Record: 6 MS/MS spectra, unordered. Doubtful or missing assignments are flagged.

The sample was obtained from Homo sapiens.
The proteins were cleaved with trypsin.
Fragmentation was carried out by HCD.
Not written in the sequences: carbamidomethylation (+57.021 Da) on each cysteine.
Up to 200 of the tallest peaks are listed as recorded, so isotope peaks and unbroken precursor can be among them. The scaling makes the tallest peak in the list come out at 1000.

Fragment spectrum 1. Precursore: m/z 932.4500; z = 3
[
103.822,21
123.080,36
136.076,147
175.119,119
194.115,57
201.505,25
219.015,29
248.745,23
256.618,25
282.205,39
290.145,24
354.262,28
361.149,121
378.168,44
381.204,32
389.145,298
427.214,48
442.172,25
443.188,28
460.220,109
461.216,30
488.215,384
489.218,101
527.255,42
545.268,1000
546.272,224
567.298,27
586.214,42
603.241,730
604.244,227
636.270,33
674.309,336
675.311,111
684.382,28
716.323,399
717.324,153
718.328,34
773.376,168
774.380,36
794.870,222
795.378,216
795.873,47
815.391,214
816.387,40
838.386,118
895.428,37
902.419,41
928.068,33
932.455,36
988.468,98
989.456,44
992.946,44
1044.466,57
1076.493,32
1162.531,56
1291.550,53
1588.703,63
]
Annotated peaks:
- y5, 545.268
- b5-H2O, 603.241
- b6-H2O, 716.323
- b4-H2O, 488.215
- y6, 674.309
- b3-H2O, 389.145
- b5-H2O iso1, 604.244
- y5 iso1, 546.272
- y15^2+, 794.870
- y15^2+ iso1, 795.378
- b7-H2O, 815.391
- y7, 773.376
- b6-H2O iso1, 717.324
- Y immonium, 136.076
- y1, 175.119
- y16^2+, 838.386
- y6 iso1, 675.311
- b4-H2O iso1, 489.218
- y9, 988.468
- y11, 1162.531
- y15^2+ iso2, 795.873
- internal YVD, 378.168
- b9-H2O, 989.456
- y5-H2O, 527.255
- b8-H2O, 902.419
- y7 iso1, 774.380
- b6-H2O iso2, 718.328
- y2, 290.145
Candidates, best first:
* Q[Deamidated]NYVDLVSSLSPSLESSSQVEPGTDR (45%)
* QNYVDLVSSLSPSLESSSQVEPGTDR picked at isotope +1 (40%)
* something unlisted (15%)

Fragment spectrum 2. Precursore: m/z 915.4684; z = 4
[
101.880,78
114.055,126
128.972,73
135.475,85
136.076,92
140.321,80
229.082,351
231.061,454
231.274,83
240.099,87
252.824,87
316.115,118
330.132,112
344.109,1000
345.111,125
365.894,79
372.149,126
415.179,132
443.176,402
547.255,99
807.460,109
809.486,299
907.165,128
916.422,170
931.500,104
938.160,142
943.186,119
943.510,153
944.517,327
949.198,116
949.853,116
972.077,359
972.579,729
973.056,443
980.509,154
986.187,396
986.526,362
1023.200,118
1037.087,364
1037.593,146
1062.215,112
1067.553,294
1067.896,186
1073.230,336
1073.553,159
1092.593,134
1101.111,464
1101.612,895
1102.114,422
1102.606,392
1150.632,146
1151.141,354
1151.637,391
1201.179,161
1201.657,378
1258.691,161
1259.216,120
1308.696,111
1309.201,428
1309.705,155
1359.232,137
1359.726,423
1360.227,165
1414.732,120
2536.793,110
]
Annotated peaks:
- b3, 344.109
- y18^2+ iso1, 1101.612
- y16^2+ iso1, 972.579
- y18^2+, 1101.111
- y23^2+ iso1, 1359.726
- y18^2+ iso2, 1102.114
- b4, 443.176
- y18^2+ iso3, 1102.606
- y19^2+ iso2, 1151.637
- y16^2+, 972.077
- y19^2+ iso1, 1151.141
- b2, 229.082
- y13^2+, 809.486
- y23^2+ iso2, 1360.227
- y20^2+, 1201.179
- y19^2+, 1150.632
- y23^2+, 1359.232
- y18-NH3^2+, 1092.593
- a4, 415.179
- b1, 114.055
- internal DQQ, 372.149
- b3 iso1, 345.111
- y24-NH3^2+, 1414.732
- a3, 316.115
- y24^3+, 949.198
- internal DDV, 330.132
- y22^2+, 1308.696
- y6, 807.460
- Y immonium, 136.076
Candidates, best first:
* [Acetyl]-ADDVDQQQTTNTVEEPLDLIRLSLDERIYVK (90%)
Residues the ladder does not order: D5-Q7, T10-N11, P16-D18, L19-D25, E26-K31

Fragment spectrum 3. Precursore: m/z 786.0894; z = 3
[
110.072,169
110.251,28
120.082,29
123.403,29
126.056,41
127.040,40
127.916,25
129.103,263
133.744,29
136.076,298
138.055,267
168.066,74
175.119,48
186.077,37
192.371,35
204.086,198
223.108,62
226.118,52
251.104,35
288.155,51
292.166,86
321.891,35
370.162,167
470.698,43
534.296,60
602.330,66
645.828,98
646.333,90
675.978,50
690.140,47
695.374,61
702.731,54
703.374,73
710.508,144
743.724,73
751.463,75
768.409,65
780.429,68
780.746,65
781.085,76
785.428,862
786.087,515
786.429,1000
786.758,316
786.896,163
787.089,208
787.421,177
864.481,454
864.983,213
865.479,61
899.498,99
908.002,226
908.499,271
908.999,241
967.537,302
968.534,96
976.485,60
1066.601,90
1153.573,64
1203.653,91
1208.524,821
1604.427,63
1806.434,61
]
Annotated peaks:
- prec^3+, 786.087
- y15^2+, 864.481
- y8, 967.537
- Y immonium, 136.076
- y16^2+ iso1, 908.499
- y1-H2O, 129.103
- y16^2+ iso2, 908.999
- y16^2+, 908.002
- y15^2+ iso1, 864.983
- H immonium, 110.072
- y16-NH3^2+, 899.498
- b11^2+, 645.828
- y8 iso1, 968.534
- y10, 1203.653
- b11^2+ iso1, 646.333
- y9, 1066.601
- internal YK, 292.166
- y6, 751.463
- y10^2+, 602.330
- b10, 1153.573
- a2, 223.108
- b12^2+, 695.374
- y15^2+ iso2, 865.479
- internal PQ, 226.118
- b2, 251.104
Candidates, best first:
* YSYKSPQLSVHVTDLTHRPK (90%)
Residues the ladder does not order: Y1-S2, Y3-K4, P6-V10, T13-D14, L15-K20

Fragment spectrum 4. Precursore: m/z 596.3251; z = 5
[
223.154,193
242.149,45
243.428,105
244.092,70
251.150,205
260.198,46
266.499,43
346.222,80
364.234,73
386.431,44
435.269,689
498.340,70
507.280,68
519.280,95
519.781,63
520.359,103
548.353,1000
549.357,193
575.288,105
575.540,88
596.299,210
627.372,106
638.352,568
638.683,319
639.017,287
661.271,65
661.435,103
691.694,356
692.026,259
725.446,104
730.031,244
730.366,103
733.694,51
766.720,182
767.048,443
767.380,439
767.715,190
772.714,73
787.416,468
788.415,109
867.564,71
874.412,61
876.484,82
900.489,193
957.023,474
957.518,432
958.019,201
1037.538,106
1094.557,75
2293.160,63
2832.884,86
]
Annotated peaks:
- b5, 548.353
- b4, 435.269
- y16^3+, 638.352
- y16^2+, 957.023
- y6, 787.416
- y16^2+ iso1, 957.518
- y17^3+, 691.694
- y16^3+ iso1, 638.683
- y16^3+ iso2, 639.017
- y17^3+ iso1, 692.026
- y18^3+, 730.031
- b2, 251.150
- y16^2+ iso2, 958.019
- y7, 900.489
- b5 iso1, 549.357
- a2, 223.154
- y6 iso1, 788.415
- y5, 627.372
- b6, 661.435
- a5, 520.359
- y18^3+ iso1, 730.366
- y8^2+, 519.280
- b3-H2O, 346.222
- y18^2+, 1094.557
- y19^3+, 772.714
- b3, 364.234
- internal QD, 244.092
- y4, 498.340
- y8^2+ iso1, 519.781
- internal LQ, 242.149
Candidates, best first:
* HILAILQDCPSLRPPIDHLCELLPR picked at isotope +1 (90%)
Residues the ladder does not order: H1-I2, P10-D17, L22-R25

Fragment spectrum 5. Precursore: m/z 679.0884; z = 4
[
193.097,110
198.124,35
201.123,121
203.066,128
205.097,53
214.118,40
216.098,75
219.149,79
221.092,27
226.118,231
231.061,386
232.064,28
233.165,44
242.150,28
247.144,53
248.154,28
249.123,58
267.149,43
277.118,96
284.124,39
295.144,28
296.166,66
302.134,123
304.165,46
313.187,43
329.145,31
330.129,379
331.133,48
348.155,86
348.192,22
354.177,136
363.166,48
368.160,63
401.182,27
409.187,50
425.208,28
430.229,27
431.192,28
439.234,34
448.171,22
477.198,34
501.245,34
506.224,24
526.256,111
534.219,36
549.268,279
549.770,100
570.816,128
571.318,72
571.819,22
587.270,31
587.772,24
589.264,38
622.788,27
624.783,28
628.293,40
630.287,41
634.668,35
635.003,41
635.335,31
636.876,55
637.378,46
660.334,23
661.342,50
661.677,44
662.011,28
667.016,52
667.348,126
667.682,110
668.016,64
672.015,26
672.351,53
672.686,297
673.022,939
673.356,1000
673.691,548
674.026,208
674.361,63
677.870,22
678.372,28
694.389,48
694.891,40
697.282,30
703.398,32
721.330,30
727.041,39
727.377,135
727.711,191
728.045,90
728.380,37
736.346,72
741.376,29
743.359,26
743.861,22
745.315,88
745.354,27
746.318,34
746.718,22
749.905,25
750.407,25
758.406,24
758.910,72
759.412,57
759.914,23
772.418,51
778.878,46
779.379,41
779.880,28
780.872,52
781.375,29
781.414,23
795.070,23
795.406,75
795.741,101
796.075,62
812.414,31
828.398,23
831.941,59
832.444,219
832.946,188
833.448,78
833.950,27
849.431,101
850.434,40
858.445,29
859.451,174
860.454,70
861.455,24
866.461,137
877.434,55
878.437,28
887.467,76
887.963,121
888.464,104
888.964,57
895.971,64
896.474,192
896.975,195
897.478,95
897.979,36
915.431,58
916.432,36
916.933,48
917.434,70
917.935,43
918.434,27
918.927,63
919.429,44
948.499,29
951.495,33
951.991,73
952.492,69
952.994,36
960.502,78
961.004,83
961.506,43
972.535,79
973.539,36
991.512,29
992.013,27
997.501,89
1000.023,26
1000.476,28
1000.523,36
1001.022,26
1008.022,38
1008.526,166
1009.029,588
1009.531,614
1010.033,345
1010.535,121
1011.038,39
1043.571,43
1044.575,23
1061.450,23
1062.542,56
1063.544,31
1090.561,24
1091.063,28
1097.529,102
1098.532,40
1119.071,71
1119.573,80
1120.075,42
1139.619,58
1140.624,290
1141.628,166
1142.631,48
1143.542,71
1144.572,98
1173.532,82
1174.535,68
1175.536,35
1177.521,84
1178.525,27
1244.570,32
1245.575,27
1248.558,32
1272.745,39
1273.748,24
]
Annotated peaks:
- y17^3+ iso1, 673.356
- y17^3+, 673.022
- y17^2+ iso1, 1009.531
- y17^2+, 1009.029
- y17^3+ iso2, 673.691
- b2, 231.061
- b3, 330.129
- y17^2+ iso2, 1010.033
- internal PQ, 226.118
- y14^2+, 832.444
- y17^3+ iso3, 674.026
- y15^2+ iso1, 896.975
- y15^2+, 896.474
- y18^3+ iso1, 727.711
- y14^2+ iso1, 832.946
- internal PQQ, 354.177
- y18^3+, 727.377
- a2, 203.066
- a3, 302.134
- internal LS, 201.123
- y15-NH3^2+, 887.963
- y17^2+ iso3, 1010.535
- internal GY-CO, 193.097
- y15-NH3^2+ iso1, 888.464
- y20^3+ iso1, 795.741
- internal FE, 277.118
- y15^2+ iso2, 897.478
- y18^3+ iso2, 728.045
- y16^2+ iso1, 961.004
- y19^2+ iso1, 1119.573
- internal VF-CO, 219.149
- y16^2+, 960.502
- y14^2+ iso2, 833.448
- y15-H2O^2+, 887.467
- y20^3+, 795.406
- y16-NH3^2+, 951.991
- y13^2+, 758.910
- y19^2+, 1119.071
- b16-NH3^2+, 917.434
- y16-NH3^2+ iso1, 952.492
- internal FGY, 368.160
- y20^3+ iso2, 796.075
- internal FE-CO, 249.123
- y15-NH3^2+ iso2, 888.964
- y13^2+ iso1, 759.412
- y11^2+, 636.876
- internal FG, 205.097
- internal VF, 247.144
- b16-H2O^2+, 916.933
- y12^2+, 694.389
- b3 iso1, 331.133
- internal VFG, 304.165
- y11^2+ iso1, 637.378
- y16^2+ iso2, 961.506
- b16-NH3^2+ iso1, 917.935
- y19^2+ iso2, 1120.075
- y12^2+ iso1, 694.891
- y11, 1272.745
- y18^3+ iso3, 728.380
- y16-NH3^2+ iso2, 952.994
- y17-NH3^2+, 1000.523
- b5, 534.219
- y15^2+ iso3, 897.979
- internal PQ-CO, 198.124
- b4, 477.198
- y16-H2O^2+, 951.495
- b6, 697.282
- y18^2+ iso1, 1091.063
- b2 iso1, 232.064
- y14^2+ iso3, 833.950
- internal GY, 221.092
- b16-NH3^2+ iso2, 918.434
- internal EDR, 401.182
- y17-H2O^2+, 1000.023
- y17-NH3^2+ iso1, 1001.022
- y13-H2O^2+, 749.905
- y13-H2O^2+ iso1, 750.407
- y11 iso1, 1273.748
- y18^2+, 1090.561
- y13^2+ iso2, 759.914
Candidates, best first:
* DDVFGYPQQFEDKPALSKTEDRK (90%)
Residues the ladder does not order: K13-K23

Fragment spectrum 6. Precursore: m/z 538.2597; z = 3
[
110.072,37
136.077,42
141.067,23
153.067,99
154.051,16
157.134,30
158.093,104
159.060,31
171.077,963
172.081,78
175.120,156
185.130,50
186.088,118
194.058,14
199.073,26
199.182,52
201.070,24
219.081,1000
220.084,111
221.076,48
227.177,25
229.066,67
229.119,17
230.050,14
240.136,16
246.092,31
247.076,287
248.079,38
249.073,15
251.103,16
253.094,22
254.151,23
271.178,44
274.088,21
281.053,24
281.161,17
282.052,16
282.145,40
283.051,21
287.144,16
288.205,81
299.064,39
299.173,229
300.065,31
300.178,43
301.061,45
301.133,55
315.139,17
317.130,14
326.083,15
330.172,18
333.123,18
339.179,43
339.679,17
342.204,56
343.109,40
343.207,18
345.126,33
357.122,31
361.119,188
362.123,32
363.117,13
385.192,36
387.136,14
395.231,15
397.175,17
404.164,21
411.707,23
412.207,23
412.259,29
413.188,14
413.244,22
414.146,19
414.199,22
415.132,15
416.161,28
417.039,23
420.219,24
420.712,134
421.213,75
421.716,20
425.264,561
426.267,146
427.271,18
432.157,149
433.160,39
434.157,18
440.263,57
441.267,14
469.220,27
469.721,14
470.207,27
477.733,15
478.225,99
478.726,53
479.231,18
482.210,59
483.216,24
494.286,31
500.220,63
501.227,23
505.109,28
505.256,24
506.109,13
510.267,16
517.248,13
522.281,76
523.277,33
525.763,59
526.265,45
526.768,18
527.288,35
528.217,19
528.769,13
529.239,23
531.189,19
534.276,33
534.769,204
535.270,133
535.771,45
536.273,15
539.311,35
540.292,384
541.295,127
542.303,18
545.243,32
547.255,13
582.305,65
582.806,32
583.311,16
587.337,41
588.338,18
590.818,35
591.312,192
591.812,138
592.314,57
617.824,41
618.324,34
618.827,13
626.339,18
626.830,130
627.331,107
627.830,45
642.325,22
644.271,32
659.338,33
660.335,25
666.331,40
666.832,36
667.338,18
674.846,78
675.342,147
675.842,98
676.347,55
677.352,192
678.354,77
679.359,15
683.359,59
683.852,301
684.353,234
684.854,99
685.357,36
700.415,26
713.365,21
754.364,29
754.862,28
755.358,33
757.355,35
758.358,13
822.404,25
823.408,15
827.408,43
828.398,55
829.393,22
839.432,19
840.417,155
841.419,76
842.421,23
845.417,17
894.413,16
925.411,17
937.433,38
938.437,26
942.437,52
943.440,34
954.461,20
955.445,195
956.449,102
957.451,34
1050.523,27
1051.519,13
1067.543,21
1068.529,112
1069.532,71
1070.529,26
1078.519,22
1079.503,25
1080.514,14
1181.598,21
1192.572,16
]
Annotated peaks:
- a2, 219.081
- y3, 425.264
- y4, 540.292
- y11^2+, 683.852
- b2, 247.076
- y11^2+ iso1, 684.353
- internal NAL, 299.173
- y8^2+, 534.769
- y7, 955.445
- y9^2+, 591.312
- y5, 677.352
- b3, 361.119
- y1, 175.120
- y6, 840.417
- b4, 432.157
- y11-NH3^2+, 675.342
- y3 iso1, 426.267
- y9^2+ iso1, 591.812
- y6^2+, 420.712
- y8^2+ iso1, 535.270
- y10^2+, 626.830
- y4 iso1, 541.295
- internal NA, 186.088
- y8, 1068.529
- a2 iso1, 220.084
- y10^2+ iso1, 627.331
- y1-NH3, 158.093
- y7 iso1, 956.449
- y11^2+ iso2, 684.854
- y7^2+, 478.225
- y11-NH3^2+ iso1, 675.842
- y2, 288.205
- y11-H2O^2+, 674.846
- y5 iso1, 678.354
- y6 iso1, 841.419
- y4-H2O, 522.281
- y6^2+ iso1, 421.213
- y8 iso1, 1069.532
- b2-H2O, 229.066
- y9-H2O^2+, 582.305
- y8-H2O^2+, 525.763
- y9^2+ iso2, 592.314
- internal LLD, 342.204
- y11-NH3^2+ iso2, 676.347
- internal YH, 301.133
- y7^2+ iso1, 478.726
- internal LL-CO, 199.182
- internal AL, 185.130
- y10^2+ iso2, 627.830
- y8^2+ iso2, 535.771
- y8-H2O^2+ iso1, 526.265
- y2-NH3, 271.178
- y5^2+, 339.179
- internal NAL iso1, 300.178
- Y immonium, 136.077
- y10-H2O^2+, 617.824
- b3-H2O, 343.109
- b4 iso1, 433.160
- y7-H2O, 937.433
- b2 iso1, 248.079
- H immonium, 110.072
- y11^2+ iso3, 685.357
- y10-H2O^2+ iso1, 618.324
- y7 iso2, 957.451
- b5, 545.243
- y9-H2O^2+ iso1, 582.806
- b3 iso1, 362.123
- internal MN, 246.092
- internal AL-CO, 157.134
- internal NALL, 412.259
- internal DYH, 416.161
- y8-H2O, 1050.523
- y7-H2O^2+, 469.220
- y7-H2O iso1, 938.437
- y8 iso2, 1070.529
- internal LL, 227.177
- y6 iso2, 842.421
- internal ALLD, 413.244
- internal HN[Deamidated], 253.094
- a4, 404.164
- y6^2+ iso2, 421.716
- internal DYHN[Deamidated], 531.189
- b5-NH3, 528.217
- b4-H2O, 414.146
- internal LLD iso1, 343.207
- a3, 333.123
- y3 iso2, 427.271
- y7^2+ iso2, 479.231
- y8-H2O^2+ iso2, 526.768
- y4 iso2, 542.303
- y5^2+ iso1, 339.679
- internal LD, 229.119
- y9-H2O^2+ iso2, 583.311
- b4-NH3, 415.132
- y5 iso2, 679.359
- y8^2+ iso3, 536.273
- y7-H2O^2+ iso1, 469.721
- internal MNA, 317.130
- y8-H2O iso1, 1051.519
- y10-H2O^2+ iso2, 618.827
- a5, 517.248
Candidates, best first:
* DMNALLDYHN[Deamidated]HIR (99%)
Residues the ladder does not order: D1-M2